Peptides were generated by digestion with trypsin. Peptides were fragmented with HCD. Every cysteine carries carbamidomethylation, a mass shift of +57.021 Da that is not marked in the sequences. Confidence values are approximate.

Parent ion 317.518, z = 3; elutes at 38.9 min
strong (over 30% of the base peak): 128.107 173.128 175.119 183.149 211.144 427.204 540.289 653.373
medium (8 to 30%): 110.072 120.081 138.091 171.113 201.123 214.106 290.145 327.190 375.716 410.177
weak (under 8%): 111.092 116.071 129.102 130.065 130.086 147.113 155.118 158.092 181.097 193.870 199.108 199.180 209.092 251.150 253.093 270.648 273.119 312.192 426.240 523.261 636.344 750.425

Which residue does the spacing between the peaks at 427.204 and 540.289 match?
With a residue mass of 113.084, leucine or isoleucine (L/I) matches the gap of 113.085.

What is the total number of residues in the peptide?
8 residues long.

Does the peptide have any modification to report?
No, nothing to report.

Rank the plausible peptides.
1. VTPLIHDR [99%]

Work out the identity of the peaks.
110.072,imm H
158.092,y(1)-17
171.113,internal TP-28
173.128,a(2)
175.119,y(1)
181.097,internal TP-18
183.149,internal PL-28
199.108,internal TP
201.123,b(2)
211.144,internal PL
214.106,y(3)^2+
251.150,internal IH
253.093,internal HD
270.648,y(4)^2+
273.119,y(2)-17
290.145,y(2)
312.192,internal TPL
327.190,y(5)^2+
375.716,y(6)^2+
410.177,y(3)-17
426.240,y(7)^2+
427.204,y(3)
523.261,y(4)-17
540.289,y(4)
636.344,y(5)-17
653.373,y(5)
750.425,y(6)

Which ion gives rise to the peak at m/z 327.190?
The m/z 327.190 peak is y(5)^2+, meaning the last 5 residues (LIHDR), charge 2+.

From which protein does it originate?
Coagulation factor VIII (F8, P00451), residues 1061 to 1068.

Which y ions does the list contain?
y1, y2, y3, y4, y5, y6 and y7.